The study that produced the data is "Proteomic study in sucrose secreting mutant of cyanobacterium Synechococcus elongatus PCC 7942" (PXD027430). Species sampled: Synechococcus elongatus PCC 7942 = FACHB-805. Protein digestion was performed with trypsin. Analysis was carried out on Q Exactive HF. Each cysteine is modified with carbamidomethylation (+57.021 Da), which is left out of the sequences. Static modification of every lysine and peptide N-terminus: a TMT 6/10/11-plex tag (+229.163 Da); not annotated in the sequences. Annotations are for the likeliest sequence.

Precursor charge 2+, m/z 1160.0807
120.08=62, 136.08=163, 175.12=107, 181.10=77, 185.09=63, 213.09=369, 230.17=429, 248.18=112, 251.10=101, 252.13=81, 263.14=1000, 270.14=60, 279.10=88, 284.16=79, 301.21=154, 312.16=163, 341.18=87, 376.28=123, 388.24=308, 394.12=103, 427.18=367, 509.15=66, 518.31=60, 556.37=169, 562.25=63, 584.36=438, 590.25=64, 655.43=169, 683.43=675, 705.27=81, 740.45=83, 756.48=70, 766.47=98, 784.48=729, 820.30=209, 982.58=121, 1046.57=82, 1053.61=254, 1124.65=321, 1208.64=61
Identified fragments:
  263.14 y2 +PF
  301.21 b1 +A
  388.24 b2 +S
  584.36 b4 +PV
  683.43 b5 +V
  784.48 b6 +T
  982.58 b8 +PT
  1053.61 b9 +A
  1124.65 b10 +A
  766.47 b6-H2O
  556.37 a4
  655.43 a5
  756.48 a6
  185.09 int(SP)
  213.09 int(PD)
  251.10 int(DY-CO)
  252.13 int(PTA-H2O)
  270.14 int(PTA)
  279.10 int(DY)
  284.16 int(SPV)
  312.16 int(PDV)
  341.18 int(PTAA)
  394.12 int(DYD)
  427.18 int(PDVD)
  509.15 int(DYDD)
  590.25 int(PDVDY)
  705.27 int(PDVDYD)
  120.08 imm. F
  136.08 imm. Y
  230.17 whole tag
Call: ASPVVTPTAAPDVDYDDIPF
Confidence: high
Formula: C103[13C]4H160N21[15N]O35
Calculated mass: 2318.1521 Da
Precursor mass error: -2.3 ppm
Explained intensity: 88%
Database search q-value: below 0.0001
Order not fixed by the main ion series: P3-V4, P7-T8, P11-I18, P19-F20